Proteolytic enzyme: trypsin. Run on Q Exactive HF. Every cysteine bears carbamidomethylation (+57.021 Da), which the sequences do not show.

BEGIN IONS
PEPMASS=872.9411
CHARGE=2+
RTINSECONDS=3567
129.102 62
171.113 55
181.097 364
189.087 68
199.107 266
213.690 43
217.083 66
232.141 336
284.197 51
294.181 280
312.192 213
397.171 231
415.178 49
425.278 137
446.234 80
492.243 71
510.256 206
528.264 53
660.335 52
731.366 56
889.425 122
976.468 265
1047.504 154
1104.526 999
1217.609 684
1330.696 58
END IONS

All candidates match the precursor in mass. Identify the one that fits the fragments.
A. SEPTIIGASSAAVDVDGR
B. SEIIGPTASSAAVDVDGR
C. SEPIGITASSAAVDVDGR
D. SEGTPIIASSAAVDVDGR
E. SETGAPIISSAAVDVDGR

Option A. b and y ions with a match: 12 for A, 8 for B, 8 for C, 8 for D and 7 for E.

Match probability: 99%
Fragment assignments: y12 1104.53 | y13 1217.61 | int. PT-H2O 181.10 | y2 232.14 | int. PTI-H2O 294.18 | int. PT 199.11 | y10 976.47 | b4-H2O 397.17 | int. PTI 312.19 | b5-H2O 510.26 | y11 1047.50 | int. PTII 425.28 | y4 446.23 | a2 189.09 | b2 217.08 | y14 1330.70 | y7 731.37 | int. IG 171.11 | b5 528.26 | y6 660.34 | int. IIG 284.20 | b4 415.18